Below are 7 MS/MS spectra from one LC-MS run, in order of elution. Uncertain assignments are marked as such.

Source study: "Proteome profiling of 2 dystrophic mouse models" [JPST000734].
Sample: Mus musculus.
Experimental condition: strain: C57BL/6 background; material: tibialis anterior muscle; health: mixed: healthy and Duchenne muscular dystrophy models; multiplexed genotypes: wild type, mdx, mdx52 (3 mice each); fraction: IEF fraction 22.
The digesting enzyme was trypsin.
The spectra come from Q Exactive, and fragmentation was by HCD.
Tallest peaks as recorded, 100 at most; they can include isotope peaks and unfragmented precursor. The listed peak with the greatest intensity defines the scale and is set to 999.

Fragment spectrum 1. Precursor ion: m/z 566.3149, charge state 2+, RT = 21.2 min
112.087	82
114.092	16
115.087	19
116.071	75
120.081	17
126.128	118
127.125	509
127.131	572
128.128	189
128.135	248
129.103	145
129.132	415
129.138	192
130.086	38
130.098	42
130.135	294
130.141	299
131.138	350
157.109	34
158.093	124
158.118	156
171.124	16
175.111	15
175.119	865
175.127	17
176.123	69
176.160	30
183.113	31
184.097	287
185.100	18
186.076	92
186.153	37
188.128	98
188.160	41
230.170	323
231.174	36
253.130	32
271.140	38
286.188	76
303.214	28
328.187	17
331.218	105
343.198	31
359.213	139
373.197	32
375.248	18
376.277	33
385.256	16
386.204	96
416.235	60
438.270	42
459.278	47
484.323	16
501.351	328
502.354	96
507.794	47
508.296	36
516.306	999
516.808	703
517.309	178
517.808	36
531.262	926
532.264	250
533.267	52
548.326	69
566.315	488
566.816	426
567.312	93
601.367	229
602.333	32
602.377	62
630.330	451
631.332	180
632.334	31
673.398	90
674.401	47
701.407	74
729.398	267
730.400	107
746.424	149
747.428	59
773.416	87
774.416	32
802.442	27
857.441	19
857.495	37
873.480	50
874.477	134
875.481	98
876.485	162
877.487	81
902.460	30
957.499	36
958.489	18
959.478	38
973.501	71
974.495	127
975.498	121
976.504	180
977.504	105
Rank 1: [TMT6plex]-EGDVVK[Succinyl]R
P(correct): 90%
Modified residues: a TMT 6/10/11-plex tag on the N-terminus and succinylation on K6
Molecular formula: C45[13C]4H83N12[15N]O17
Error: +1.6 ppm
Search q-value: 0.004
Protein match: ATP synthase F(1) complex subunit alpha, mitochondrial (Atp5f1a, Q03265)
Observed mass: 1130.615 Da
Stretches of unproven order: none
Fragment annotation:
| m/z | ion |
|---|---|
| 175.119 | y(1) |
| 601.367 | y(4) |
| 773.416 | y(6) |
| 359.213 | b(1) |
| 416.235 | b(2) |
| 531.262 | b(3) |
| 630.330 | b(4) |
| 729.398 | b(5) |
| 157.109 | y(1)-H2O |
| 158.093 | y(1)-NH3 |
| 386.204 | y(2)-NH3 |
| 331.218 | a(1) |
| 602.333 | a(4) |
| 701.407 | a(5) |
| 566.315 | parent^2 |
| 328.187 | int VK[Succinyl] |
| 112.087 | imm. R-NH3 |
| 230.170 | intact tag |
| 126.128 | tag reporter |
| 127.125 | tag reporter |
| 127.131 | tag reporter |
| 128.128 | tag reporter |
| 128.135 | tag reporter |
| 129.132 | tag reporter |
| 129.138 | tag reporter |
| 130.135 | tag reporter |
| 130.141 | tag reporter |
| 131.138 | tag reporter |
| 176.123 | y(1) iso1 |
| 231.174 | intact tag iso1 |
| 532.264 | b(3) iso1 |
| 533.267 | b(3) iso2 |
| 566.816 | parent^2 iso1 |
| 567.312 | parent^2 iso2 |
| 631.332 | b(4) iso1 |
| 632.334 | b(4) iso2 |
| 730.400 | b(5) iso1 |
| 774.416 | y(6) iso1 |

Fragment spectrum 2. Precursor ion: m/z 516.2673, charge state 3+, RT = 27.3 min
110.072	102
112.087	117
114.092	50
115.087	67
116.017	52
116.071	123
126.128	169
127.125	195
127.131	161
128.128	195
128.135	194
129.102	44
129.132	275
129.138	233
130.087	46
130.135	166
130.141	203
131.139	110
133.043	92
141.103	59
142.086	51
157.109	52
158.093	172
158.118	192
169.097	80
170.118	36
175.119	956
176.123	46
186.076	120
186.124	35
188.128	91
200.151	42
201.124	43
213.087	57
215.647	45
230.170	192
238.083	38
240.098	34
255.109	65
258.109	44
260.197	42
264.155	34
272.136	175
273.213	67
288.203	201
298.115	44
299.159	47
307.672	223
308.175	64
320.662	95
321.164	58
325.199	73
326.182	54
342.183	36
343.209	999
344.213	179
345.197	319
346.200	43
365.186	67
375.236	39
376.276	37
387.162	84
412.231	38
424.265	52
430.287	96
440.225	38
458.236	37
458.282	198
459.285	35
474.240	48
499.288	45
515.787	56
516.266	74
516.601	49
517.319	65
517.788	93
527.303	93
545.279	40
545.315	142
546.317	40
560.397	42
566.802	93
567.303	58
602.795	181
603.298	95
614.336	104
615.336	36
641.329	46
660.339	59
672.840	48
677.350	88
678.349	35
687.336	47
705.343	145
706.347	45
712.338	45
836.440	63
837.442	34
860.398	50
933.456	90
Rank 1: [TMT6plex]-DISC[Carbamidomethyl]LN[Deamidated]RDPAR
P(correct): 99%
Modified residues: a TMT 6/10/11-plex tag on the N-terminus, carbamidomethylation on C4 and deamidation on N6
Molecular formula: C60[13C]4H108N19[15N]O22S
Error: +1.8 ppm
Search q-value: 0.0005
Protein match: Mitochondrial import inner membrane translocase subunit TIM50 (Timm50, Q9D880)
Observed mass: 1545.780 Da
Stretches of unproven order: P9-A10
Fragment annotation:
| m/z | ion |
|---|---|
| 175.119 | y(1) |
| 343.209 | y(3) |
| 458.236 | y(4) |
| 614.336 | y(5) |
| 307.672 | y(5)^2 |
| 365.186 | y(6)^2 |
| 345.197 | b(1) |
| 458.282 | b(2) |
| 545.315 | b(3) |
| 705.343 | b(4) |
| 933.456 | b(6) |
| 545.279 | b(7)^2 |
| 602.795 | b(8)^2 |
| 157.109 | y(1)-H2O |
| 158.093 | y(1)-NH3 |
| 325.199 | y(3)-H2O |
| 326.182 | y(3)-NH3 |
| 440.225 | y(4)-H2O |
| 299.159 | y(5)-NH3^2 |
| 712.338 | y(6)-NH3 |
| 527.303 | b(3)-H2O |
| 687.336 | b(4)-H2O |
| 430.287 | a(2) |
| 677.350 | a(4) |
| 516.266 | parent^3 |
| 141.103 | int PA-CO |
| 169.097 | int PA |
| 201.124 | int IS |
| 213.087 | int DP |
| 272.136 | int N[Deamidated]R |
| 387.162 | int N[Deamidated]RD |
| 474.240 | int ISC[Carbamidomethyl]L |
| 112.087 | imm. R-NH3 |
| 133.043 | imm. C(cam) |
| 230.170 | intact tag |
| 126.128 | tag reporter |
| 127.125 | tag reporter |
| 127.131 | tag reporter |
| 128.128 | tag reporter |
| 128.135 | tag reporter |
| 129.132 | tag reporter |
| 129.138 | tag reporter |
| 130.135 | tag reporter |
| 130.141 | tag reporter |
| 131.139 | tag reporter |
| 176.123 | y(1) iso1 |
| 308.175 | y(5)^2 iso1 |
| 344.213 | y(3) iso1 |
| 346.200 | b(1) iso1 |
| 459.285 | b(2) iso1 |
| 516.601 | parent^3 iso1 |
| 546.317 | b(3) iso1 |
| 603.298 | b(8)^2 iso1 |
| 615.336 | y(5) iso1 |
| 678.349 | a(4) iso1 |
| 706.347 | b(4) iso1 |

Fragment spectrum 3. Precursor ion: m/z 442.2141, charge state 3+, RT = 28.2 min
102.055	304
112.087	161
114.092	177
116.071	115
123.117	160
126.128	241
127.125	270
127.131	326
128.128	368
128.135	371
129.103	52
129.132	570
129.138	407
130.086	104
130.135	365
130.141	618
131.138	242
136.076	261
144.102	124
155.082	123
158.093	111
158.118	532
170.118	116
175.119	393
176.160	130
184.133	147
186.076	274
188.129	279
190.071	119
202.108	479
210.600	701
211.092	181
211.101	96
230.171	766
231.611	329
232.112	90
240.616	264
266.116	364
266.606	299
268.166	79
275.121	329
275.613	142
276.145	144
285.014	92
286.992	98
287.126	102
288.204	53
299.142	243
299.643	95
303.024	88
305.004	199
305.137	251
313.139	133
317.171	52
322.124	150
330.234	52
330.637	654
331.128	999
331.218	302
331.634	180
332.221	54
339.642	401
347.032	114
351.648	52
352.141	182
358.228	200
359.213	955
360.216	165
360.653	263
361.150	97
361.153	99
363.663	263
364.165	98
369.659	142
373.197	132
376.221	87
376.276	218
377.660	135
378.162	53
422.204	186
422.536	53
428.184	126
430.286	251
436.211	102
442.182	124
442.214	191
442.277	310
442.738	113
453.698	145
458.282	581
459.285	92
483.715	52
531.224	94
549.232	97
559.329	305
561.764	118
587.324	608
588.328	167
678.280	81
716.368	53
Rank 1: [TMT6plex]-EVEEEPGLR and a calcium ion in place of two protons (+37.947 Da), position not fixed by the fragments
P(correct): 90%
Protein match: Hypoxia up-regulated protein 1 (Hyou1, Q9JKR6)
Observed mass: 1323.620 Da
Fragment annotation:
| m/z | ion |
|---|---|
| 175.119 | y(1) |
| 288.204 | y(2) |
| 305.137 | y(5)^2 |
| 369.659 | y(6)^2 |
| 483.715 | y(8)^2 |
| 359.213 | b(1) |
| 458.282 | b(2) |
| 587.324 | b(3) |
| 716.368 | b(4) |
| 158.093 | y(1)-NH3 |
| 360.653 | y(6)-H2O^2 |
| 361.150 | y(6)-NH3^2 |
| 331.218 | a(1) |
| 430.286 | a(2) |
| 559.329 | a(3) |
| 436.211 | parent-H2O^3 |
| 442.214 | parent^3 |
| 268.166 | int PGL |
| 102.055 | imm. E |
| 112.087 | imm. R-NH3 |
| 230.171 | intact tag |
| 126.128 | tag reporter |
| 127.125 | tag reporter |
| 127.131 | tag reporter |
| 128.128 | tag reporter |
| 128.135 | tag reporter |
| 129.132 | tag reporter |
| 129.138 | tag reporter |
| 130.135 | tag reporter |
| 130.141 | tag reporter |
| 131.138 | tag reporter |
| 332.221 | a(1) iso1 |
| 360.216 | b(1) iso1 |
| 361.153 | y(6)-H2O^2 iso1 |
| 459.285 | b(2) iso1 |
| 588.328 | b(3) iso1 |

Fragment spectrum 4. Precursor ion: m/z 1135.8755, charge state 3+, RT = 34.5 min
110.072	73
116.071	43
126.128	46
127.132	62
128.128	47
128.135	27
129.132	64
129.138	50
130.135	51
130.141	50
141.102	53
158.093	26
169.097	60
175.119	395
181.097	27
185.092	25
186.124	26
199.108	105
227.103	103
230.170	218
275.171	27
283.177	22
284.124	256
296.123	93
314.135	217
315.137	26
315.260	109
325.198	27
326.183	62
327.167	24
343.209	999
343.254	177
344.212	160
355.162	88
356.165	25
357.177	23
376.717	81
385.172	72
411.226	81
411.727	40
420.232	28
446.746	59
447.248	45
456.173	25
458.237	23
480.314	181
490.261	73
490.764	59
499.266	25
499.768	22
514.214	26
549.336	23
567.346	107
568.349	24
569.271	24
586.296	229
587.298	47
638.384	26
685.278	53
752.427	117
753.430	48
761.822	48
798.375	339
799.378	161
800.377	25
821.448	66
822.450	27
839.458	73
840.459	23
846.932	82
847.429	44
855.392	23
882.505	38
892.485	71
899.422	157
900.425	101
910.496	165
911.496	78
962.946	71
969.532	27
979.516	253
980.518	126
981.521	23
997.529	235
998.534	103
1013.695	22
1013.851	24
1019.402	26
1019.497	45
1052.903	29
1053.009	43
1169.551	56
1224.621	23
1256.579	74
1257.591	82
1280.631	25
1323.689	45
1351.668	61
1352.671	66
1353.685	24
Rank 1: [TMT6plex]-IHSANSASPEGAPTDAEN[Deamidated]GISGNVTPDQDPAR
P(correct): 60%
Other possibilities: [TMT6plex]-IHSANSASPEGAPTDAENGISGNVTPDQDPAR selected as M+1 (prob. 30%)
Protein match: Protein Noxp20 (Fam114a1, Q9D281)
Observed mass: 3404.605 Da
Fragment annotation for the leading candidate:
| m/z | ion |
|---|---|
| 175.119 | y(1) |
| 343.209 | y(3) |
| 458.237 | y(4) |
| 586.296 | y(5) |
| 798.375 | y(7) |
| 899.422 | y(8) |
| 1169.551 | y(11) |
| 1256.579 | y(12) |
| 343.254 | b(1) |
| 480.314 | b(2) |
| 567.346 | b(3) |
| 638.384 | b(4) |
| 752.427 | b(5) |
| 376.717 | b(5)^2 |
| 839.458 | b(6) |
| 420.232 | b(6)^2 |
| 910.496 | b(7) |
| 997.529 | b(8) |
| 499.266 | b(8)^2 |
| 158.093 | y(1)-NH3 |
| 325.198 | y(3)-H2O |
| 326.183 | y(3)-NH3 |
| 569.271 | y(5)-NH3 |
| 549.336 | b(3)-H2O |
| 275.171 | b(3)-H2O^2 |
| 821.448 | b(6)-H2O |
| 411.226 | b(6)-H2O^2 |
| 892.485 | b(7)-H2O |
| 446.746 | b(7)-H2O^2 |
| 979.516 | b(8)-H2O |
| 490.261 | b(8)-H2O^2 |
| 315.260 | a(1) |
| 882.505 | a(7) |
| 969.532 | a(8) |
| 141.102 | int AP-CO |
| 169.097 | int AP |
| 181.097 | int PT-H2O |
| 185.092 | int SP |
| 199.108 | int PT |
| 227.103 | int PE |
| 284.124 | int PEG |
| 296.123 | int SPE-H2O |
| 314.135 | int SPE |
| 327.167 | int GAPT |
| 355.162 | int PEGA |
| 385.172 | int ASPE |
| 456.173 | int PDQD |
| 514.214 | int PTDAE |
| 110.072 | imm. H |
| 230.170 | intact tag |
| 126.128 | tag reporter |
| 127.132 | tag reporter |
| 128.128 | tag reporter |
| 128.135 | tag reporter |
| 129.132 | tag reporter |
| 129.138 | tag reporter |
| 130.135 | tag reporter |
| 130.141 | tag reporter |
| 315.137 | int SPE iso1 |
| 344.212 | y(3) iso1 |
| 356.165 | int PEGA iso1 |
| 411.727 | b(6)-H2O^2 iso1 |
| 447.248 | b(7)-H2O^2 iso1 |
| 490.764 | b(8)-H2O^2 iso1 |
| 499.768 | b(8)^2 iso1 |
| 568.349 | b(3) iso1 |
| 587.298 | y(5) iso1 |
| 753.430 | b(5) iso1 |
| 799.378 | y(7) iso1 |
| 800.377 | y(7) iso2 |
| 822.450 | b(6)-H2O iso1 |
| 840.459 | b(6) iso1 |
| 900.425 | y(8) iso1 |
| 911.496 | b(7) iso1 |
| 980.518 | b(8)-H2O iso1 |
| 981.521 | b(8)-H2O iso2 |
| 998.534 | b(8) iso1 |
| 1257.591 | y(12) iso1 |

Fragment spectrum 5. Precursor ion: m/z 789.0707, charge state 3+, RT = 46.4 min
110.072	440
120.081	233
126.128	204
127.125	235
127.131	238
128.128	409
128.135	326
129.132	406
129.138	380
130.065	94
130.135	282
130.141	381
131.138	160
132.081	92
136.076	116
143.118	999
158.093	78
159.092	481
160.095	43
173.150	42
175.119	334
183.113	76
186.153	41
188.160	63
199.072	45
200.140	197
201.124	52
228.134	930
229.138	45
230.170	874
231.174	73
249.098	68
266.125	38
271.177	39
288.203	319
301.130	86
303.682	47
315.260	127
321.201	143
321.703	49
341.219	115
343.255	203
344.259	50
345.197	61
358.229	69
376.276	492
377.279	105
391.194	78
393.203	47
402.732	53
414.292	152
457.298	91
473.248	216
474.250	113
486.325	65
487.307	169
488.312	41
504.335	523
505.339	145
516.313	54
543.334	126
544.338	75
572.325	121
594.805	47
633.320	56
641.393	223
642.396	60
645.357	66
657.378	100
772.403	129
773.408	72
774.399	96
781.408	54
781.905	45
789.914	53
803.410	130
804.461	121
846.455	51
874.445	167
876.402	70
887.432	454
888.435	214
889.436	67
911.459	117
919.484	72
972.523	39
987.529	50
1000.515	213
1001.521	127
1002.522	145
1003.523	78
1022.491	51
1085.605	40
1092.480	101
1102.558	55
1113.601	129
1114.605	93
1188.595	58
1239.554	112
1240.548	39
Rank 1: [TMT6plex]-IAENN[Deamidated]DLLWM[Oxidation]DYHQK[TMT6plex]
P(correct): 90%
Other possibilities: [TMT6plex]-IAEN[Deamidated]NDLLWM[Oxidation]DYHQK[TMT6plex] (prob. 5%)
Modified residues: a TMT 6/10/11-plex tag on the N-terminus, deamidation on N5, oxidation on M10 and a TMT 6/10/11-plex tag on K15
Molecular formula: C100[13C]8H163N23[15N]2O32S
Error: +3.2 ppm
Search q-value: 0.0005
Protein match: Myc box-dependent-interacting protein 1 (Bin1, O08539)
Observed mass: 2364.190 Da
Stretches of unproven order: W9-M10
Fragment annotation for the leading candidate:
| m/z | ion |
|---|---|
| 376.276 | y(1) |
| 504.335 | y(2) |
| 641.393 | y(3) |
| 321.201 | y(3)^2 |
| 804.461 | y(4) |
| 402.732 | y(4)^2 |
| 919.484 | y(5) |
| 343.255 | b(1) |
| 414.292 | b(2) |
| 543.334 | b(3) |
| 657.378 | b(4) |
| 772.403 | b(5) |
| 887.432 | b(6) |
| 1000.515 | b(7) |
| 1113.601 | b(8) |
| 486.325 | y(2)-H2O |
| 487.307 | y(2)-NH3 |
| 1002.522 | y(6)-CH4SO |
| 1188.595 | y(7)-CH4SO |
| 315.260 | a(1) |
| 972.523 | a(7) |
| 1085.605 | a(8) |
| 110.072 | imm. H |
| 136.076 | imm. Y |
| 159.092 | imm. W |
| 230.170 | intact tag |
| 126.128 | tag reporter |
| 127.125 | tag reporter |
| 127.131 | tag reporter |
| 128.128 | tag reporter |
| 128.135 | tag reporter |
| 129.132 | tag reporter |
| 129.138 | tag reporter |
| 130.135 | tag reporter |
| 130.141 | tag reporter |
| 131.138 | tag reporter |
| 160.095 | imm. W iso1 |
| 231.174 | intact tag iso1 |
| 321.703 | y(3)^2 iso1 |
| 344.259 | b(1) iso1 |
| 377.279 | y(1) iso1 |
| 488.312 | y(2)-NH3 iso1 |
| 505.339 | y(2) iso1 |
| 544.338 | b(3) iso1 |
| 642.396 | y(3) iso1 |
| 773.408 | b(5) iso1 |
| 888.435 | b(6) iso1 |
| 889.436 | b(6) iso2 |
| 1001.521 | b(7) iso1 |
| 1003.523 | y(6)-CH4SO iso1 |
| 1114.605 | b(8) iso1 |

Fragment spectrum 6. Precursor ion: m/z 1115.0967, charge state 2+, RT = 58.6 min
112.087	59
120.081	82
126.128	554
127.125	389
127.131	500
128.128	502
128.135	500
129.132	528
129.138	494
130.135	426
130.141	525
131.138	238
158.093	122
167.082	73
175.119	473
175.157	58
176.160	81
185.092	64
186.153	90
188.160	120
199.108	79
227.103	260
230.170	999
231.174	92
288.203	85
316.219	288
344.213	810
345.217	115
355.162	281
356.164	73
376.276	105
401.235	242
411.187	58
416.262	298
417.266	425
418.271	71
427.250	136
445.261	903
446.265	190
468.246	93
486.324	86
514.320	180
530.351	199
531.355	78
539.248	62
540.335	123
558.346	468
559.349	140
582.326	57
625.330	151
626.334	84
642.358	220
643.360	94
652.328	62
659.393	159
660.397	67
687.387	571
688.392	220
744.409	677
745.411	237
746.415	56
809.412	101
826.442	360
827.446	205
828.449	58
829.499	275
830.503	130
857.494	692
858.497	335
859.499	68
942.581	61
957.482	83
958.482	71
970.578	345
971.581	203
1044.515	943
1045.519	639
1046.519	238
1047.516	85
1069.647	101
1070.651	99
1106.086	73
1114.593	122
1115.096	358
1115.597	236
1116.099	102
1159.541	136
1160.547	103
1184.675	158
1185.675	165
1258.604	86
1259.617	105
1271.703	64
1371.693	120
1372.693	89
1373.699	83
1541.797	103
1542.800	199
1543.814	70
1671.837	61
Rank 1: [TMT6plex]-NTLEGLLVDSMPSPEQLR selected as M+1
P(correct): 99%
Modified residues: a TMT 6/10/11-plex tag on the N-terminus
Molecular formula: C93[13C]4H163N24[15N]O32S
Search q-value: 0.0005
Protein match: 1-phosphatidylinositol 4,5-bisphosphate phosphodiesterase delta-4 (Plcd4, Q8K3R3)
Observed mass: 2228.179 Da (M+1 peak)
Stretches of unproven order: P12-S13, P14-E15
Fragment annotation:
| m/z | ion |
|---|---|
| 175.119 | y(1) |
| 288.203 | y(2) |
| 416.262 | y(3) |
| 642.358 | y(5) |
| 826.442 | y(7) |
| 957.482 | y(8) |
| 1044.515 | y(9) |
| 1159.541 | y(10) |
| 1258.604 | y(11) |
| 1371.693 | y(12) |
| 1541.797 | y(14) |
| 344.213 | b(1) |
| 445.261 | b(2) |
| 558.346 | b(3) |
| 687.387 | b(4) |
| 744.409 | b(5) |
| 857.494 | b(6) |
| 970.578 | b(7) |
| 1069.647 | b(8) |
| 1184.675 | b(9) |
| 1271.703 | b(10) |
| 158.093 | y(1)-NH3 |
| 625.330 | y(5)-NH3 |
| 809.412 | y(7)-NH3 |
| 427.250 | b(2)-H2O |
| 540.335 | b(3)-H2O |
| 316.219 | a(1) |
| 417.266 | a(2) |
| 530.351 | a(3) |
| 659.393 | a(4) |
| 829.499 | a(6) |
| 942.581 | a(7) |
| 1106.086 | parent-NH3^2 |
| 1114.593 | parent^2 |
| 167.082 | int PS-H2O |
| 185.092 | int PS |
| 199.108 | int PE-CO |
| 227.103 | int PE |
| 355.162 | int PEQ |
| 411.187 | int PSPE |
| 468.246 | int PEQL |
| 539.248 | int PSPEQ |
| 652.328 | int PSPEQL |
| 112.087 | imm. R-NH3 |
| 230.170 | intact tag |
| 126.128 | tag reporter |
| 127.125 | tag reporter |
| 127.131 | tag reporter |
| 128.128 | tag reporter |
| 128.135 | tag reporter |
| 129.132 | tag reporter |
| 129.138 | tag reporter |
| 130.135 | tag reporter |
| 130.141 | tag reporter |
| 131.138 | tag reporter |
| 231.174 | intact tag iso1 |
| 345.217 | b(1) iso1 |
| 356.164 | int PEQ iso1 |
| 418.271 | a(2) iso1 |
| 446.265 | b(2) iso1 |
| 531.355 | a(3) iso1 |
| 559.349 | b(3) iso1 |
| 626.334 | y(5)-NH3 iso1 |
| 643.360 | y(5) iso1 |
| 660.397 | a(4) iso1 |
| 688.392 | b(4) iso1 |
| 745.411 | b(5) iso1 |
| 746.415 | b(5) iso2 |
| 827.446 | y(7) iso1 |
| 828.449 | y(7) iso2 |
| 830.503 | a(6) iso1 |
| 858.497 | b(6) iso1 |
| 859.499 | b(6) iso2 |
| 958.482 | y(8) iso1 |
| 971.581 | b(7) iso1 |
| 1045.519 | y(9) iso1 |
| 1046.519 | y(9) iso2 |
| 1047.516 | y(9) iso3 |
| 1070.651 | b(8) iso1 |
| 1115.096 | parent^2 iso1 |
| 1115.597 | parent^2 iso2 |
| 1116.099 | parent^2 iso3 |
| 1160.547 | y(10) iso1 |
| 1185.675 | b(9) iso1 |
| 1259.617 | y(11) iso1 |
| 1372.693 | y(12) iso1 |
| 1373.699 | y(12) iso2 |
| 1542.800 | y(14) iso1 |
| 1543.814 | y(14) iso2 |

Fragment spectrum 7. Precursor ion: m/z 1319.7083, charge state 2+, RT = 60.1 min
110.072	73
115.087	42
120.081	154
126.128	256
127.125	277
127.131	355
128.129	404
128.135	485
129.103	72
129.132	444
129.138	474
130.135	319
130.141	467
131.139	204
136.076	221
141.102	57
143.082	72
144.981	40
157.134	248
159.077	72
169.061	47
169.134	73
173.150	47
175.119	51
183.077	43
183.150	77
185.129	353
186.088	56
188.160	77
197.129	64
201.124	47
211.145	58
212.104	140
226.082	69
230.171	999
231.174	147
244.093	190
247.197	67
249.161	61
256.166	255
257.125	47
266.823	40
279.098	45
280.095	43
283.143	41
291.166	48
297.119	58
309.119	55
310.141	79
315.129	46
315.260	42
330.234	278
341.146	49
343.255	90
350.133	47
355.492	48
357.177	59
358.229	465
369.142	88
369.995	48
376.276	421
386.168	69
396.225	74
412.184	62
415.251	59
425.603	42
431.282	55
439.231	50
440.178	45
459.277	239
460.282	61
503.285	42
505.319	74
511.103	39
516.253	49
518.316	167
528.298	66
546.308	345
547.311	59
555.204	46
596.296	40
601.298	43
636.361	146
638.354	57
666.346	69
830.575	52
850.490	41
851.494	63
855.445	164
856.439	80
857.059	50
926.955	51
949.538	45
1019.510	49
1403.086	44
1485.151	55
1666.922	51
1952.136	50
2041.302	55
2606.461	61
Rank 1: [TMT6plex]-QTSPPDYLTEAELITLMEK[TMT6plex] selected as M+1
P(correct): 85%
Other possibilities: other (prob. 15%)
Modified residues: a TMT 6/10/11-plex tag on the N-terminus and a TMT 6/10/11-plex tag on K19
Molecular formula: C112[13C]8H195N23[15N]2O38S
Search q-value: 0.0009
Protein match: DNA topoisomerase 3-beta-1 (Top3b, Q9Z321)
Observed mass: 2637.402 Da (M+1 peak)
Stretches of unproven order: P4-D6, Y7-I14, T15-L16
Fragment annotation:
| m/z | ion |
|---|---|
| 376.276 | y(1) |
| 505.319 | y(2) |
| 636.361 | y(3) |
| 850.490 | y(5) |
| 358.229 | b(1) |
| 459.277 | b(2) |
| 546.308 | b(3) |
| 855.445 | b(6) |
| 528.298 | b(3)-H2O |
| 330.234 | a(1) |
| 431.282 | a(2) |
| 518.316 | a(3) |
| 310.141 | int PPD |
| 136.076 | imm. Y |
| 230.171 | intact tag |
| 126.128 | tag reporter |
| 127.125 | tag reporter |
| 127.131 | tag reporter |
| 128.129 | tag reporter |
| 128.135 | tag reporter |
| 129.132 | tag reporter |
| 129.138 | tag reporter |
| 130.135 | tag reporter |
| 130.141 | tag reporter |
| 131.139 | tag reporter |
| 231.174 | intact tag iso1 |
| 460.282 | b(2) iso1 |
| 547.311 | b(3) iso1 |
| 851.494 | y(5) iso1 |